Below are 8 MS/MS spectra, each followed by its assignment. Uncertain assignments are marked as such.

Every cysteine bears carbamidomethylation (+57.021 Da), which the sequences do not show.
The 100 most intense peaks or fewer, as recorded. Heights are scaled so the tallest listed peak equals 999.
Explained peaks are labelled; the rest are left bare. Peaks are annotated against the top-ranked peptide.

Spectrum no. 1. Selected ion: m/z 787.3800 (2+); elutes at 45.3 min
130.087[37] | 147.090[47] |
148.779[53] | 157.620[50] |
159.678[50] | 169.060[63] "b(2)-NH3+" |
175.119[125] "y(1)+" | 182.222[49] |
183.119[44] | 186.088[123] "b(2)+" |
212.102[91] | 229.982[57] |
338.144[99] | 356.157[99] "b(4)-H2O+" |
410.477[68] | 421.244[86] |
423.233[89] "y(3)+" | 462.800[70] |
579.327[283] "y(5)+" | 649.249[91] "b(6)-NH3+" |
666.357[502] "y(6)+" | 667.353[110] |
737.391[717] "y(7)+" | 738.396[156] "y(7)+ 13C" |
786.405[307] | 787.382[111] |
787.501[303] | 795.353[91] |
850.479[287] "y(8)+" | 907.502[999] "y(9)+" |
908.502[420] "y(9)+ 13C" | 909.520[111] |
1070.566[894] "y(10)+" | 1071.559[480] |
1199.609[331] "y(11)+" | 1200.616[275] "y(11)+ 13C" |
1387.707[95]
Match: ANSTEYGLASGVFTR via the M+1 peak, 0.90

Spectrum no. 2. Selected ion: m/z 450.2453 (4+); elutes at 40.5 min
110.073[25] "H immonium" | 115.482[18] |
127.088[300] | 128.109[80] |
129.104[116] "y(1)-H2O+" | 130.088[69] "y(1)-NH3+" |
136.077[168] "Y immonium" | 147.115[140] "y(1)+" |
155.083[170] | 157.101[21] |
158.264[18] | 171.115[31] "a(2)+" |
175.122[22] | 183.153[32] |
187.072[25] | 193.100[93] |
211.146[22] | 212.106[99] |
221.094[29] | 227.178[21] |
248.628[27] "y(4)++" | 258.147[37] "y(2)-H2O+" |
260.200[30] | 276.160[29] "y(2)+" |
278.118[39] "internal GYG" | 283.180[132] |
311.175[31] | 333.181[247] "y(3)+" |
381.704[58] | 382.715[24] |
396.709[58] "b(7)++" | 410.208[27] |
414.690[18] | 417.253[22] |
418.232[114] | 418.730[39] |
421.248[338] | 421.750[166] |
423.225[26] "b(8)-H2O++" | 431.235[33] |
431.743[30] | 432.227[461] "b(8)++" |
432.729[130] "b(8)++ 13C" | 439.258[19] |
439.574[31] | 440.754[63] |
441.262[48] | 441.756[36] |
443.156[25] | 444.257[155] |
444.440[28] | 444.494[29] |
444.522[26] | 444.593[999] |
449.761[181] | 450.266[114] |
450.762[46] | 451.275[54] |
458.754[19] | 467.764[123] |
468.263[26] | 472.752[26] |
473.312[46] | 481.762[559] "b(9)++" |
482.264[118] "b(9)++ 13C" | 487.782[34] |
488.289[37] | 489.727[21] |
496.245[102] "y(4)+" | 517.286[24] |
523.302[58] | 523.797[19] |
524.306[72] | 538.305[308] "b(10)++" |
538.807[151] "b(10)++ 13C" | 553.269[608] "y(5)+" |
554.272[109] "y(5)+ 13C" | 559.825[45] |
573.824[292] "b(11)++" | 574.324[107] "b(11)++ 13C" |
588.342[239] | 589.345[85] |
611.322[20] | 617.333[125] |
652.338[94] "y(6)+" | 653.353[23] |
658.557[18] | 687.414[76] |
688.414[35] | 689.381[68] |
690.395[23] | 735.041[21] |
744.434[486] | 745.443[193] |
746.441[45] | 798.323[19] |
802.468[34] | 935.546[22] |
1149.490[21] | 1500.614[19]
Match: TPDKVNHAVLAVGYGEK, 0.90

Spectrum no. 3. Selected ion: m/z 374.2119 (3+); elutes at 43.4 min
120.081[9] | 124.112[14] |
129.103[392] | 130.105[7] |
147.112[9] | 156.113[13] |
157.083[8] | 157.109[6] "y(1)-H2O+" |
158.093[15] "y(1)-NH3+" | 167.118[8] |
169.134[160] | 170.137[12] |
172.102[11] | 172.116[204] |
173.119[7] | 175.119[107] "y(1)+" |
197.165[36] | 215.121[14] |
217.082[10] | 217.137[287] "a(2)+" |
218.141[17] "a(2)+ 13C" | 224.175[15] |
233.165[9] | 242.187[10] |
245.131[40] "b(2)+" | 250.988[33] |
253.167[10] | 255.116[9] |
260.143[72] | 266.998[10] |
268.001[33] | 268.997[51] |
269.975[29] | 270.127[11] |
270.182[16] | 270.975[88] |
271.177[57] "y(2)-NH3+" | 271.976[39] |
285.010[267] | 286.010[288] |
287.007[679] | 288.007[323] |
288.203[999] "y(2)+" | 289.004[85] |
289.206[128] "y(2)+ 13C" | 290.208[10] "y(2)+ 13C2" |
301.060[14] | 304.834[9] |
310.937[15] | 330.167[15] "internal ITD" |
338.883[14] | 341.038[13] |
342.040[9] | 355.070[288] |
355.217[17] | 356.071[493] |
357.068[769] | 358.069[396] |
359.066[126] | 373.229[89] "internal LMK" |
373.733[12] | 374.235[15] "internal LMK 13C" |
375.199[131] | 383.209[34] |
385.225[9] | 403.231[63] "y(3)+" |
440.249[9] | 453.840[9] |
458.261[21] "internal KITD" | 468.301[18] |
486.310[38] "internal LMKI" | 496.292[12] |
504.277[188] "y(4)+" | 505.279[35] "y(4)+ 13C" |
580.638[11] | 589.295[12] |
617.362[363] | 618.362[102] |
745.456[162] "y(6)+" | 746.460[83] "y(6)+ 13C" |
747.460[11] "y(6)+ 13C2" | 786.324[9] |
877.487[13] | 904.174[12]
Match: MLMKITDLR, 0.99

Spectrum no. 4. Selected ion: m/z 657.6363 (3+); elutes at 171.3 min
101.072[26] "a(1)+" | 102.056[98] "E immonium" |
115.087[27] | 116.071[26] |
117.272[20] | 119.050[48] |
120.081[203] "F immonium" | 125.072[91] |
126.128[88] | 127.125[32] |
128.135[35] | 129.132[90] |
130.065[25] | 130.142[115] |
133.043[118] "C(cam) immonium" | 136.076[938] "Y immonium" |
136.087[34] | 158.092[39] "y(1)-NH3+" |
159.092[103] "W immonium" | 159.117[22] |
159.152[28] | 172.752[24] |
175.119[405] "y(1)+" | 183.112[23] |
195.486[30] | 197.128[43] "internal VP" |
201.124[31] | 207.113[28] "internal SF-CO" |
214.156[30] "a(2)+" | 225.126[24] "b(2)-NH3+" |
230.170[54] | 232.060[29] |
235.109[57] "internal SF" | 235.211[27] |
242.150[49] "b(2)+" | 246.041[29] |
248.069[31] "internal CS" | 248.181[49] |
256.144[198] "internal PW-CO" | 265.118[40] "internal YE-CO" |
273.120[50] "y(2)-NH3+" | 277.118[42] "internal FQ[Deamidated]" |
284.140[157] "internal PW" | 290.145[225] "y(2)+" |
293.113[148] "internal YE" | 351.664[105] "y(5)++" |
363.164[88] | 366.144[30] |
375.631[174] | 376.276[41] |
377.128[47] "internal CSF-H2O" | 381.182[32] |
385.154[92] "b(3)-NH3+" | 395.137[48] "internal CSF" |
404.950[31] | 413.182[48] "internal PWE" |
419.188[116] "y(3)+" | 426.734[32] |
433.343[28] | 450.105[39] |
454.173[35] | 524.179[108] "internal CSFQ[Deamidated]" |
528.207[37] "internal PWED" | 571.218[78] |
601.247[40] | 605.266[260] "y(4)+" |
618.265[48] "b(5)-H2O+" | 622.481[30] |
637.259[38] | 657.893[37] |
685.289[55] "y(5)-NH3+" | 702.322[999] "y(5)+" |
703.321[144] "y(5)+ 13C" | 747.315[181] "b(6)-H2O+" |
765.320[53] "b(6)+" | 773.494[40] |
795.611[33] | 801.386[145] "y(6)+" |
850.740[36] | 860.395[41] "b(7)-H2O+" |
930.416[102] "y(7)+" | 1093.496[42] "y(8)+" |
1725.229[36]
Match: QLCSFQ[Deamidated]IYEVPWEDR, 0.65; QLCSFEIYEVPWEDR, 0.20; Q[Deamidated]LCSFQIYEVPWEDR, 0.10

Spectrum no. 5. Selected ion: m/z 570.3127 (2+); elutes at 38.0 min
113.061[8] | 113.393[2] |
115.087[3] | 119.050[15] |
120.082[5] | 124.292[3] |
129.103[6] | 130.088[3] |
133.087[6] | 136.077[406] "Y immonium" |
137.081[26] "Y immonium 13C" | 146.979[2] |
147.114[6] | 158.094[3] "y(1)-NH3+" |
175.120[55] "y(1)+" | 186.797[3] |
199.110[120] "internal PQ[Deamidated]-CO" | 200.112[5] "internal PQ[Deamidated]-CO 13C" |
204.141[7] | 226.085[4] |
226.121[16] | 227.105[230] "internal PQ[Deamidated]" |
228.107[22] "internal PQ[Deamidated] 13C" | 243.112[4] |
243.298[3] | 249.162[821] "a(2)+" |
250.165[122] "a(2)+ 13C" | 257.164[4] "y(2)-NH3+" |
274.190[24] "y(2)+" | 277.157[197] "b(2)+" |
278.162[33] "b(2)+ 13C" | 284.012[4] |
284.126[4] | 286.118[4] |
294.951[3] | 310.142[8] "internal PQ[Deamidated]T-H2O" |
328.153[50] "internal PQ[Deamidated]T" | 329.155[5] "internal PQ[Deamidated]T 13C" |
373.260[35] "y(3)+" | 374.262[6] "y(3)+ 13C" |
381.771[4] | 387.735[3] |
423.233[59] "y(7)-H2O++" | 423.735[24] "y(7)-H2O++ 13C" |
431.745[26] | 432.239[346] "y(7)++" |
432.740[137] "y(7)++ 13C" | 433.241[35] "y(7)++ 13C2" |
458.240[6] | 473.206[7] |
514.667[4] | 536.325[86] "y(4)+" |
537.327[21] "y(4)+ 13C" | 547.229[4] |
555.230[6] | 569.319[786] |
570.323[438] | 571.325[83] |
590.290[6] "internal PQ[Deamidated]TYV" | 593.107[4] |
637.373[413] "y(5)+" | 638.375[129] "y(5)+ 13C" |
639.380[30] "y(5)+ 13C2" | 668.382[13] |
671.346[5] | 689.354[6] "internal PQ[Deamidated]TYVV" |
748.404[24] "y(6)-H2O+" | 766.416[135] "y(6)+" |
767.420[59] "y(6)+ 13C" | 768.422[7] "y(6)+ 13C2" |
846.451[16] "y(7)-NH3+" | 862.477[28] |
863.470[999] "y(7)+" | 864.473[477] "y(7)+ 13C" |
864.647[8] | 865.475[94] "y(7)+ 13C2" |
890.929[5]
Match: YLPQ[Deamidated]TYVVR, 0.99

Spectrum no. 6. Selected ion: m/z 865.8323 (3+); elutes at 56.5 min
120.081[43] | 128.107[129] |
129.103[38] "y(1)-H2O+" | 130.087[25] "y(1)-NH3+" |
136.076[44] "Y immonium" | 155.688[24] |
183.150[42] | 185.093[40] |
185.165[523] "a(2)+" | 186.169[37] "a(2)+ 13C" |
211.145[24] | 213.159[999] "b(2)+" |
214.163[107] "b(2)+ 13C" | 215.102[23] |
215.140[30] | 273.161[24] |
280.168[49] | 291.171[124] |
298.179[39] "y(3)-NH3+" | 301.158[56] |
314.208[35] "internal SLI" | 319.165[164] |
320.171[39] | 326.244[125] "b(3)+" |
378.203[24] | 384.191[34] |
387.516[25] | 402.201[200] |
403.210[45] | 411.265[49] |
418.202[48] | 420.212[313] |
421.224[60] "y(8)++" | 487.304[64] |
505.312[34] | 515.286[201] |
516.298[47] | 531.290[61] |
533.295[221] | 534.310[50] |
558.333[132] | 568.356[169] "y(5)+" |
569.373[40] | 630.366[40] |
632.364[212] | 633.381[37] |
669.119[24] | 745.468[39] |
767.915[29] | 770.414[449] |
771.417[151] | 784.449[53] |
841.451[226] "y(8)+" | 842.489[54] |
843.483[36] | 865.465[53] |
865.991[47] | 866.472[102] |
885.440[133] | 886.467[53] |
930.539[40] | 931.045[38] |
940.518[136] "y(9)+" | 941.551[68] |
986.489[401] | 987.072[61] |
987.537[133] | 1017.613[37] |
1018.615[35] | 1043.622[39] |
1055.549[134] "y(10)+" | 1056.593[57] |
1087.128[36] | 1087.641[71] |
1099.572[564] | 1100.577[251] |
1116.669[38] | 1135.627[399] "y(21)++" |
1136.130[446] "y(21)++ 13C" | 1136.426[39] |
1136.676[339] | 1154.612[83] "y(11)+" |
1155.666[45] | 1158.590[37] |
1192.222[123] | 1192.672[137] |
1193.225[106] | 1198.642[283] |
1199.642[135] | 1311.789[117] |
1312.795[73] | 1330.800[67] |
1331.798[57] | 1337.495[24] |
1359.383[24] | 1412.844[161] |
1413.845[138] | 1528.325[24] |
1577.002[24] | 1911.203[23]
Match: LVLPSLISSRIYVVDVGSEPRAPK, 0.90

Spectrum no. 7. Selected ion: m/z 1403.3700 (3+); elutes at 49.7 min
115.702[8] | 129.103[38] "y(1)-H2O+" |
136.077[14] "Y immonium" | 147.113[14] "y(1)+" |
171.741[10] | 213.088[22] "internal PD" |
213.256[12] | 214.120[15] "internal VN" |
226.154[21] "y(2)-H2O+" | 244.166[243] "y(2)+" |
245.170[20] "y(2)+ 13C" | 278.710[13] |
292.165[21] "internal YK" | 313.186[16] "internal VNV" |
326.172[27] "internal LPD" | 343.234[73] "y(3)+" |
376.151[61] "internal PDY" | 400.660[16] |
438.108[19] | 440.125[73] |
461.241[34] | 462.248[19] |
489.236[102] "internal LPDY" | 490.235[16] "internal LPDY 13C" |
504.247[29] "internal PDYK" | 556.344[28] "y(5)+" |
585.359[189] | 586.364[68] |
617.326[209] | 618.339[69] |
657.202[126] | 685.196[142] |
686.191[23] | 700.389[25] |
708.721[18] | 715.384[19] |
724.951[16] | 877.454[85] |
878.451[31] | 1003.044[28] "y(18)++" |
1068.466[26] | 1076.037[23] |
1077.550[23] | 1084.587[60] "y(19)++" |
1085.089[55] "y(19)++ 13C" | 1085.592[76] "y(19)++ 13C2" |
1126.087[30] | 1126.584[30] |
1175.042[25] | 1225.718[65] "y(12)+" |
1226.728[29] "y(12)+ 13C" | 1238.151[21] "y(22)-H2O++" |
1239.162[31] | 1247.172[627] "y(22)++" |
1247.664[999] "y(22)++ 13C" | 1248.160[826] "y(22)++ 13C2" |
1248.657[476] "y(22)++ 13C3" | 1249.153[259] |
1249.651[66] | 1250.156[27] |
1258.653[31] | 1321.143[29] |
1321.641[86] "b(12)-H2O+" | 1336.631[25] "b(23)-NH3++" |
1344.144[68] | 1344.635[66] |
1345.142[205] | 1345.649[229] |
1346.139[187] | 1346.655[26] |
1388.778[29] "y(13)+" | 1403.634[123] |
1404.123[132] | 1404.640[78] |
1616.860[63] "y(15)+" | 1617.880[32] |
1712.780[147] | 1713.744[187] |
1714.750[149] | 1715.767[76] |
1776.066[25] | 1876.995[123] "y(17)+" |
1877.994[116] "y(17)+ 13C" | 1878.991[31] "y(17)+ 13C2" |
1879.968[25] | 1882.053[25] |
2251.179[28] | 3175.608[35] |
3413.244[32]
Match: LLGTPTEEQWPSM[Oxidation]TKLPDYKPYPMYPATTSLVNVVPK, 0.90

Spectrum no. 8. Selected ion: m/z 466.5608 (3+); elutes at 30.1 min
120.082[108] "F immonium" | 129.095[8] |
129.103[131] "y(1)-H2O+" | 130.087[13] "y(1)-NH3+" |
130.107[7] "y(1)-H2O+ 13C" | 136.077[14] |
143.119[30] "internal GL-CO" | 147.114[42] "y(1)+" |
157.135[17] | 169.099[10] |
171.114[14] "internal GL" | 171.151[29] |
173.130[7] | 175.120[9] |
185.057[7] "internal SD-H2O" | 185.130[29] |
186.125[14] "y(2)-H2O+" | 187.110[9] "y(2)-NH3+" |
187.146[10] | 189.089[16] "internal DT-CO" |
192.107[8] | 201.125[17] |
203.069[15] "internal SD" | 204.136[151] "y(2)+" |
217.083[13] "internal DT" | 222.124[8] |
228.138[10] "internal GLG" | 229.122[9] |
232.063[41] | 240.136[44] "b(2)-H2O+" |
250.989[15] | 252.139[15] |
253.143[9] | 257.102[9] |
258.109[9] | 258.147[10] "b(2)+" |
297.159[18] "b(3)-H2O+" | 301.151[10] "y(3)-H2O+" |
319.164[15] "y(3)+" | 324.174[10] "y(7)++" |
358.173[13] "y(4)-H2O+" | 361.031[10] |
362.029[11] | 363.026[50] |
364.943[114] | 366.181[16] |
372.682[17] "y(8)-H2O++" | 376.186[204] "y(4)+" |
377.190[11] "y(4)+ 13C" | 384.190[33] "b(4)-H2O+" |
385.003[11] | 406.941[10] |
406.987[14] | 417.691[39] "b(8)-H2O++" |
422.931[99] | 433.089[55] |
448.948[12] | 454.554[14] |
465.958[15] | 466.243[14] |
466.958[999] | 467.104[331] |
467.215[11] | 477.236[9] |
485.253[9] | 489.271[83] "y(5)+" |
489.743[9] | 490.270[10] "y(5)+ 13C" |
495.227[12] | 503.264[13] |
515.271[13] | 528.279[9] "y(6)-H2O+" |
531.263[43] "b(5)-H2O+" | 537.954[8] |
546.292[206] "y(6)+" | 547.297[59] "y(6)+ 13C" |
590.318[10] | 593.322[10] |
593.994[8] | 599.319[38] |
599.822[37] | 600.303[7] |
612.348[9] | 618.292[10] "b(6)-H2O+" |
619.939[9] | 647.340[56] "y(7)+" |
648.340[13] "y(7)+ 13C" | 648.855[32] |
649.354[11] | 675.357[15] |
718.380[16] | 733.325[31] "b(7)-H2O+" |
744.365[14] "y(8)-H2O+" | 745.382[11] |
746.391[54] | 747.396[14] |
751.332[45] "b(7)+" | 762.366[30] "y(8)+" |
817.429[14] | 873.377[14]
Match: EKGSFSDTGLGDGK, 0.99

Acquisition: Organism: Homo sapiens. The proteins were cleaved with trypsin. Precursors were fragmented using HCD.